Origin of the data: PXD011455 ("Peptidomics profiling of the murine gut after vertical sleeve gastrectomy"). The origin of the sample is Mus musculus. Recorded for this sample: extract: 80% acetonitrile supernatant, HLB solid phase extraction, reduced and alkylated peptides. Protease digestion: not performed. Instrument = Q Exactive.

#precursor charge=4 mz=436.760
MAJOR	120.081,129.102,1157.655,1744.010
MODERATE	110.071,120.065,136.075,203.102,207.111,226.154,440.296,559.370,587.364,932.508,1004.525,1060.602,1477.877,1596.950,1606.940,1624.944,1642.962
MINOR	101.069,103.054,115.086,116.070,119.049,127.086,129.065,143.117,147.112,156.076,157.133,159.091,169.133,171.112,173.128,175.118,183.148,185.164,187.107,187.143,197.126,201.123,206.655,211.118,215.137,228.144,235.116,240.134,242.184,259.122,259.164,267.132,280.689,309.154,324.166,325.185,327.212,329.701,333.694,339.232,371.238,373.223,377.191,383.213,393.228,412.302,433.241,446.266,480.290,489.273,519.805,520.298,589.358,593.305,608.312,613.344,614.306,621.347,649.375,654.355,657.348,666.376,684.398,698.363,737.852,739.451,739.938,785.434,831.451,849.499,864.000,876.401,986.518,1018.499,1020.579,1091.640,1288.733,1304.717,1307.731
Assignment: ARVLFPKFHRPKFT
Certainty: near certain
Lower-ranked matches: n/a
Molecular formula: C85H130N24O16
Theoretical neutral mass: 1743.0097 Da
Protein match: AHNAK nucleoprotein 2 (Ahnak2, A0A7N9VR94)
Residues whose order the peaks leave open: A1-R2, H9-K12
Identified fragments: 110.071 (imm. H), 120.065 (y1), 120.081 (imm. F), 211.118 (b2-NH3), 226.154 (int(PK)), 228.144 (b2), 267.132 (y2), 327.212 (b3), 373.223 (int(FPK)), 393.228 (y6++), 412.302 (a4), 440.296 (b4), 480.290 (b8++), 559.370 (a5), 587.364 (b5), 666.376 (int(PKFHR)), 739.451 (b12++), 785.434 (y6), 932.508 (y7), 1060.602 (y8), 1157.655 (y9), 1304.717 (y10), 1477.877 (b12), 1596.950 (a13), 1606.940 (b13-H2O), 1624.944 (b13), 1744.010 (precursor)